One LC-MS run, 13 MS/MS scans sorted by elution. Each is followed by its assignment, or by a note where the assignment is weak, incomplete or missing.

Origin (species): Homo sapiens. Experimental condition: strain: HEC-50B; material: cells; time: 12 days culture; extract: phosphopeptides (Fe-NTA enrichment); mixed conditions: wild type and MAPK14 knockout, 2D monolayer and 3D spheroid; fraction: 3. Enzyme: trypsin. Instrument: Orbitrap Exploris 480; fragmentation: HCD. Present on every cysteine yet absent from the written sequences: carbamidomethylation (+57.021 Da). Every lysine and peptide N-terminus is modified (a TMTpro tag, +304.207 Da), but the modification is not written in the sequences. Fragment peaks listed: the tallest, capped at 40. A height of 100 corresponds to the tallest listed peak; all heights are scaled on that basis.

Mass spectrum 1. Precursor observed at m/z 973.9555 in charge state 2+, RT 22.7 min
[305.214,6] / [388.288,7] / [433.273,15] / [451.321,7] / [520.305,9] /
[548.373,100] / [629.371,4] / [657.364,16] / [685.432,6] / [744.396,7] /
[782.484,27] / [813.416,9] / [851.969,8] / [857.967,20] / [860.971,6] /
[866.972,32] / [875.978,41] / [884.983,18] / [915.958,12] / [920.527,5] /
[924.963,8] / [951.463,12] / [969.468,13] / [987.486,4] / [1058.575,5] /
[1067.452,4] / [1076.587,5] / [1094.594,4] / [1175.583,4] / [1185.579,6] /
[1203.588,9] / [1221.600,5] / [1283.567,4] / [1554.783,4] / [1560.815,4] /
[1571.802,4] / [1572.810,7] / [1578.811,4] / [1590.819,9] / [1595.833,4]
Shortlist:
1) QSHSS(+79.97)SS(+79.97)PHPK, uncertain
2) QSHSSS(+79.97)S(+79.97)PHPK, outside chance
3) QSHSS(+79.97)S(+79.97)SPHPK, outside chance
Ions assigned (best match): 451.321 y1 +K | 548.373 y2 +P | 685.432 y3 +H | 782.484 y4 +P | 433.273 b1 +Q | 520.305 b2 +S | 657.364 b3 +H | 744.396 b4 +S | 813.416 b5-H3PO4 | 1067.452 b7-H3PO4 | 629.371 a3 | 924.963 prec-H3PO4^2+ | 305.214 whole tag

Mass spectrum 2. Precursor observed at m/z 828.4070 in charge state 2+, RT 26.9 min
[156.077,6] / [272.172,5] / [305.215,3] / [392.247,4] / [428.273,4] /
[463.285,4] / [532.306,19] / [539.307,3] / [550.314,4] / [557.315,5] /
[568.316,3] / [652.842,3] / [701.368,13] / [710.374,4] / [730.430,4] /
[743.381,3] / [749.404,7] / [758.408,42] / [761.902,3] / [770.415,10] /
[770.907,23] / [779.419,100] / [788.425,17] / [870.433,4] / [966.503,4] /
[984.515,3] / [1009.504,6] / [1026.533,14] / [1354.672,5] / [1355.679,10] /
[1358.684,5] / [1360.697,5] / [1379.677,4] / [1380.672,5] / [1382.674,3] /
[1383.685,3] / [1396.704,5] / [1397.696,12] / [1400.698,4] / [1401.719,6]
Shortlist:
1) SAS(+79.97)PSVGEERPR, secure
Ions assigned: 272.172 y2 +PR | 428.273 y3 +R | 557.315 y4 +E | 743.381 y6 +GE | 1026.533 y9 +PSV | 392.247 b1 +S | 463.285 b2 +A | 539.307 y4-H2O | 1009.504 y9-NH3 | 532.306 b3-H3PO4 | 779.419 prec-H3PO4^2+ | 305.215 whole tag

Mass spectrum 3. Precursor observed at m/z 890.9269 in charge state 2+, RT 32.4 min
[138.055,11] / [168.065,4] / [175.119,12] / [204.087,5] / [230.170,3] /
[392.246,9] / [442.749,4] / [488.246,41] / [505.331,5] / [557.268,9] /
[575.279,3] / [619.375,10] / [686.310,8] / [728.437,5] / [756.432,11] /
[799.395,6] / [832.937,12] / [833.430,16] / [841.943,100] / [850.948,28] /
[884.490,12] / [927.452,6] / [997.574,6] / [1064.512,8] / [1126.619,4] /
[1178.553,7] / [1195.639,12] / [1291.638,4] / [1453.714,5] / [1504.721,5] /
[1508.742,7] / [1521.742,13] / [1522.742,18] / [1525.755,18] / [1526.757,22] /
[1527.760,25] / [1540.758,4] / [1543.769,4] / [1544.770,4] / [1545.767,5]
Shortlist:
1) SINHQIES(+79.97)PSER, probable
Ions assigned: 175.119 y1 +R | 488.246 y4 +PSE | 392.246 b1 +S | 505.331 b2 +I | 619.375 b3 +N | 756.432 b4 +H | 884.490 b5 +Q | 997.574 b6 +I | 1126.619 b7 +E | 557.268 y5-H3PO4 | 686.310 y6-H3PO4 | 799.395 y7-H3PO4 | 927.452 y8-H3PO4 | 1064.512 y9-H3PO4 | 1178.553 y10-H3PO4 | 1291.638 y11-H3PO4 | 1195.639 b8-H3PO4 | 728.437 a4 | 841.943 prec-H3PO4^2+

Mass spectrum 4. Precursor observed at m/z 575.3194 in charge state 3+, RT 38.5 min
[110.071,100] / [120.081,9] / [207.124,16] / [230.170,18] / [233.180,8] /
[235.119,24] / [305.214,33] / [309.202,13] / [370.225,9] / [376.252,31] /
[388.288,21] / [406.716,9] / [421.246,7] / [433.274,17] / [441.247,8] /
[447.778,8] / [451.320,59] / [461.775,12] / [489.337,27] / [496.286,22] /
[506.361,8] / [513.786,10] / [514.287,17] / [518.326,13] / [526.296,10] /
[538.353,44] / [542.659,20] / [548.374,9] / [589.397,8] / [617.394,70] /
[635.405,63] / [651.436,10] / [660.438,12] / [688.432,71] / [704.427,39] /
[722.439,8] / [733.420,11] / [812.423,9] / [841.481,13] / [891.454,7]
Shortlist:
1) ALQAPHS(+79.97)PSK, secure
Ions assigned: 451.320 y1 +K | 538.353 y2 +S | 635.405 y3 +P | 376.252 b1 +A | 489.337 b2 +L | 617.394 b3 +Q | 688.432 b4 +A | 461.775 b6^2+ +PH | 309.202 y3-H2O^2+ | 704.427 y4-H3PO4 | 841.481 y5-H3PO4 | 421.246 y5-H3PO4^2+ | 496.286 b7-H3PO4^2+ | 589.397 a3 | 660.438 a4 | 542.659 prec-H3PO4^3+ | 207.124 int PH-CO | 235.119 int PH | 110.071 imm. H | 305.214 whole tag

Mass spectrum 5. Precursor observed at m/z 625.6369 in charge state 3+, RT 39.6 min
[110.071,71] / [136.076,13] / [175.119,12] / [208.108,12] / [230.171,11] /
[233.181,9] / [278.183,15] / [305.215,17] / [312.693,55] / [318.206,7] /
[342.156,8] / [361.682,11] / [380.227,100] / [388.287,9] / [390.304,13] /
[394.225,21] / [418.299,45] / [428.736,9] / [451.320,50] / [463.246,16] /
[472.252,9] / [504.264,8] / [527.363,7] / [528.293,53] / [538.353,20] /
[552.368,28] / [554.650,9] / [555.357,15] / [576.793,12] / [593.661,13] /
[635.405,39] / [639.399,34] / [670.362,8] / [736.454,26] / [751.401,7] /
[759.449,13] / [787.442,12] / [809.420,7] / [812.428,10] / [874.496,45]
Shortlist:
1) LHS(+79.97)YSS(+79.97)PSTK, favoured
2) LHS(+79.97)YS(+79.97)SPSTK, outside chance
Ions assigned (best match): 451.320 y1 +K | 552.368 y2 +T | 639.399 y3 +S | 736.454 y4 +P | 418.299 b1 +L | 555.357 b2 +H | 278.183 b2^2+ | 361.682 b3^2+ +S(+79.97) | 528.293 y7-H3PO4^2+ | 312.693 b3-H3PO4^2+ | 787.442 b4-H3PO4 | 394.225 b4-H3PO4^2+ | 390.304 a1 | 527.363 a2 | 110.071 imm. H | 136.076 imm. Y | 305.215 whole tag

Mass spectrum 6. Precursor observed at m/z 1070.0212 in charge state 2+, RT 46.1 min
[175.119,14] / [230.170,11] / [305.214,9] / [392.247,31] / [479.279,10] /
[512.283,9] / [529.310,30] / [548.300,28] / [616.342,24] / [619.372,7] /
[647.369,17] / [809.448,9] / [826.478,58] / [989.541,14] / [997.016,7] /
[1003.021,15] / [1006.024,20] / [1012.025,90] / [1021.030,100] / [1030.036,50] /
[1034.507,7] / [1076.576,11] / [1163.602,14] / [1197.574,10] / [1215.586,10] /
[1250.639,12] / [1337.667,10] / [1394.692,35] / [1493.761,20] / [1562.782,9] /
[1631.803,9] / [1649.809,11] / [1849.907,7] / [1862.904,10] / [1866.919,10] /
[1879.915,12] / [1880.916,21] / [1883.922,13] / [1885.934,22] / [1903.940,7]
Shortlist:
1) SSS(+79.97)VGSSSSYPISPAVSR, secure
Ions assigned: 175.119 y1 +R | 529.310 y5 | 616.342 y6 +S | 826.478 y8 +PI | 989.541 y9 +Y | 1076.576 y10 +S | 1163.602 y11 +S | 1250.639 y12 +S | 1337.667 y13 +S | 1394.692 y14 +G | 1493.761 y15 +V | 392.247 b1 +S | 479.279 b2 +S | 512.283 y5-NH3 | 809.448 y8-NH3 | 1562.782 y16-H3PO4 | 1649.809 y17-H3PO4 | 548.300 b3-H3PO4 | 647.369 b4-H3PO4 | 1215.586 b10-H3PO4 | 1021.030 prec-H3PO4^2+ | 305.214 whole tag

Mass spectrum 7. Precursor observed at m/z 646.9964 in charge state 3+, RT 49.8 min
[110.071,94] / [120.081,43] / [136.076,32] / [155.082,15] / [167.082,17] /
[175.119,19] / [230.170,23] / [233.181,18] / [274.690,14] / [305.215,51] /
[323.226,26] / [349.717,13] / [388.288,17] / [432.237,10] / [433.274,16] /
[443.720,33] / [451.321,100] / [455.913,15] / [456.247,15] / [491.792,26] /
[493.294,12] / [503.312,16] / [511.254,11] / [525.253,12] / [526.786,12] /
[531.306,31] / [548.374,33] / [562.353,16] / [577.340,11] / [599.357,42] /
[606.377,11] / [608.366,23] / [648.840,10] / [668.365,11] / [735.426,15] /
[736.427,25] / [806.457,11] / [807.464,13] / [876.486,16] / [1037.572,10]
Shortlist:
1) TSLEASMEAS(+79.97)PK, favoured
2) TSLEAS(+79.97)MEASPK, outside chance
Ions assigned (best match): 451.321 y1 +K | 548.374 y2 +P | 274.690 y2^2+ | 493.294 b2 +TS | 606.377 b3 +L | 735.426 b4 +E | 806.457 b5 +A | 305.215 whole tag

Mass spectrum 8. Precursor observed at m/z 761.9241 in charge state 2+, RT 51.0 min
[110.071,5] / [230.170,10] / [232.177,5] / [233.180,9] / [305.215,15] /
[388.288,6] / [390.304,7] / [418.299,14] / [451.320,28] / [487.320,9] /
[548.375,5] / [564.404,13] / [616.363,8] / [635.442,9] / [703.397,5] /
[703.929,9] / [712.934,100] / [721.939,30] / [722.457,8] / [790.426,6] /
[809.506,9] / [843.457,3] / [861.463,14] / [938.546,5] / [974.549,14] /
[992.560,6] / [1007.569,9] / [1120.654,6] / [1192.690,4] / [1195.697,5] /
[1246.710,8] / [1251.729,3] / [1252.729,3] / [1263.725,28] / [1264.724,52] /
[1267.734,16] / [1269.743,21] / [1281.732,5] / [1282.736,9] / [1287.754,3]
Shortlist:
1) LS(+79.97)ESSALK, secure
Ions assigned: 451.320 y1 +K | 564.404 y2 +L | 635.442 y3 +A | 809.506 y5 +SS | 938.546 y6 +E | 418.299 b1 +L | 1007.569 y7-H3PO4 | 487.320 b2-H3PO4 | 616.363 b3-H3PO4 | 703.397 b4-H3PO4 | 790.426 b5-H3PO4 | 861.463 b6-H3PO4 | 974.549 b7-H3PO4 | 390.304 a1 | 712.934 prec-H3PO4^2+ | 305.215 whole tag

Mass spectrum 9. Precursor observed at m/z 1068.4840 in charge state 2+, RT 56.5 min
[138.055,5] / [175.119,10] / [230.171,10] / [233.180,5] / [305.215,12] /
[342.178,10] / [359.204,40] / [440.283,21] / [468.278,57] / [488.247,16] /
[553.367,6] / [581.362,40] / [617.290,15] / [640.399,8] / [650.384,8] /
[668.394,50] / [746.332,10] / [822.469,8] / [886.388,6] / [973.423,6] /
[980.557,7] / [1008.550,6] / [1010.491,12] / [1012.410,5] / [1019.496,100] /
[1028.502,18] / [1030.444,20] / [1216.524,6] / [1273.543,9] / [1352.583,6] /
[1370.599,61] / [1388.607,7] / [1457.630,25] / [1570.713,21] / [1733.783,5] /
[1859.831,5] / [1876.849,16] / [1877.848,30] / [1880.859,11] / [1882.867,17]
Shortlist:
1) YLSPGWGSAS(+79.97)EEEPSR, favoured
2) YLSPGWGS(+79.97)ASEEEPSR, outside chance
Ions assigned (best match): 175.119 y1 +R | 359.204 y3 +PS | 488.247 y4 +E | 617.290 y5 +E | 746.332 y6 +E | 468.278 b1 +Y | 581.362 b2 +L | 668.394 b3 +S | 822.469 b5 +PG | 1008.550 b6 +W | 342.178 y3-NH3 | 886.388 y8-H3PO4 | 973.423 y9-H3PO4 | 1030.444 y10-H3PO4 | 1216.524 y11-H3PO4 | 1273.543 y12-H3PO4 | 1370.599 y13-H3PO4 | 1457.630 y14-H3PO4 | 1570.713 y15-H3PO4 | 650.384 b3-H2O | 440.283 a1 | 553.367 a2 | 640.399 a3 | 980.557 a6 | 1019.496 prec-H3PO4^2+ | 305.215 whole tag

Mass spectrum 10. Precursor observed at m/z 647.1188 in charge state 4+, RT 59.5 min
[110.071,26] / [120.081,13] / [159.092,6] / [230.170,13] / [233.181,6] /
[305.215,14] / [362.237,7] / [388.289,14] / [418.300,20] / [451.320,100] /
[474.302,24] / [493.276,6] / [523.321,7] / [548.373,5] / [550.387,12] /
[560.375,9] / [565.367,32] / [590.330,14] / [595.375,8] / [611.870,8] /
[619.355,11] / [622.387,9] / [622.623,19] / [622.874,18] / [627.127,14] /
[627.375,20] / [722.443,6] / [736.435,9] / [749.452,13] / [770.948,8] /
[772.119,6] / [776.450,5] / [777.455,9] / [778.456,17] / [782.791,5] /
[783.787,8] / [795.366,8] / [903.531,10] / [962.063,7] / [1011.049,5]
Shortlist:
1) LFPSPGLPTRTS(+79.97)PVRGSK, uncertain
2) LFPSPGLPT(+79.97)RTSPVRGSK, outside chance
3) LFPSPGLPTRT(+79.97)SPVRGSK, outside chance
Ions assigned (best match): 451.320 y1 +K | 595.375 y3 +GS | 474.302 y6^2+ +PVR | 1011.049 y16^2+ | 418.300 b1 +L | 565.367 b2 +F | 749.452 b4 +PS | 903.531 b6 +PG | 736.435 b11^2+ | 962.063 y16-H3PO4^2+ | 770.948 b12-H3PO4^2+ | 622.623 prec-H3PO4^4+ | 120.081 imm. F | 305.215 whole tag | 622.874 prec-H3PO4^4+ isotope

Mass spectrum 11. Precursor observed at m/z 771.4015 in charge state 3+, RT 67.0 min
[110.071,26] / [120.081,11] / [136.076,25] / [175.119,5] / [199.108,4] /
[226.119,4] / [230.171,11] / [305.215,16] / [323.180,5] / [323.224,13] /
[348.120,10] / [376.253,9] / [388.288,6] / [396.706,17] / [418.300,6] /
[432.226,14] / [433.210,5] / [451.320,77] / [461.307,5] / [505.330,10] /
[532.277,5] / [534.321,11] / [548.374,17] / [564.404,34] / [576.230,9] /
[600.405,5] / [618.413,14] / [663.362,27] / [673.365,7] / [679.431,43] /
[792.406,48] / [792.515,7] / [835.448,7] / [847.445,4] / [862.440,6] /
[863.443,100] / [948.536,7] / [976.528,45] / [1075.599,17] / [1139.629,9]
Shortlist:
1) AGTEEAIVYS(+79.97)DIDLK, secure
Ions assigned: 451.320 y1 +K | 564.404 y2 +L | 679.431 y3 +D | 792.515 y4 +I | 376.253 b1 +A | 534.321 b3 +GT | 663.362 b4 +E | 792.406 b5 +E | 863.443 b6 +A | 976.528 b7 +I | 1075.599 b8 +V | 1139.629 y7-H3PO4 | 835.448 a6 | 948.536 a7 | 136.076 imm. Y | 305.215 whole tag

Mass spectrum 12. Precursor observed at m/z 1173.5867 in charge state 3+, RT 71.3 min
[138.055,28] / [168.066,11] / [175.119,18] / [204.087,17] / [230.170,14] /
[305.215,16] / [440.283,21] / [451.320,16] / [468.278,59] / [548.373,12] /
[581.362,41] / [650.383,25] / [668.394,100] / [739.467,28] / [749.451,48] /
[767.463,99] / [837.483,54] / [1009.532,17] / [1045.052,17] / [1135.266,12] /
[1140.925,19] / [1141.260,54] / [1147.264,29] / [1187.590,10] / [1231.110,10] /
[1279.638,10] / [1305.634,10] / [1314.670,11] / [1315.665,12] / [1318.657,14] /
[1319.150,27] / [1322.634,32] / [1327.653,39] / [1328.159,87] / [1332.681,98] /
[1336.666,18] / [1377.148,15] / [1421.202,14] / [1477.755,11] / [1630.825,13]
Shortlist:
1) YLSVPPSPNISTSESRS(+79.97)PPEGDTTLFLSR, uncertain
2) YLSVPPS(+79.97)PNISTSESRSPPEGDTTLFLSR, outside chance
Ions assigned (best match): 175.119 y1 +R | 837.483 y7 | 1009.532 y9 +GD | 1332.681 y12 +PPE | 468.278 b1 +Y | 581.362 b2 +L | 668.394 b3 +S | 767.463 b4 +V | 1314.670 y12-H2O | 1315.665 y12-NH3 | 1327.653 y25-H3PO4^2+ | 650.383 b3-H2O | 749.451 b4-H2O | 1045.052 b17-H3PO4^2+ | 440.283 a1 | 739.467 a4 | 1140.925 prec-H3PO4^3+ | 305.215 whole tag | 1141.260 prec-H3PO4^3+ isotope | 1328.159 y25-H3PO4^2+ isotope

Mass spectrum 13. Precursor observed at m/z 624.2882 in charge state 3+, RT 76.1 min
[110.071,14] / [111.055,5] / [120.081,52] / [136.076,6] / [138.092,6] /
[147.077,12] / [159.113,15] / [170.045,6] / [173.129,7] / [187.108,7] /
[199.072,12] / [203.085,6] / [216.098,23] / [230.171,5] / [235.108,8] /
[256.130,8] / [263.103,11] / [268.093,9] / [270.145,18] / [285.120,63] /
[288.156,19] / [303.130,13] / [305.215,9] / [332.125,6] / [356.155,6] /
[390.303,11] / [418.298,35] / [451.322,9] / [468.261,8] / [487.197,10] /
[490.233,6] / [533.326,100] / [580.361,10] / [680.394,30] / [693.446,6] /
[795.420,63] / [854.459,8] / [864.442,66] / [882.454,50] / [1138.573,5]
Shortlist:
1) IDFDSVSSIMASS(+79.97)Q, favoured
2) IDFDSVSSIMAS(+79.97)SQ, outside chance
3) IDFDSVS(+79.97)SIMASSQ, outside chance
Ions assigned (best match): 147.077 y1 +Q | 418.298 b1 +I | 533.326 b2 +D | 680.394 b3 +F | 795.420 b4 +D | 882.454 b5 +S | 216.098 y2-H3PO4 | 303.130 y3-H3PO4 | 864.442 b5-H2O | 390.303 a1 | 854.459 a5 | 159.113 int SV-CO | 187.108 int SV | 203.085 int MA | 235.108 int DF-CO | 263.103 int DF | 270.145 int SSI-H2O | 288.156 int SSI | 120.081 imm. F | 305.215 whole tag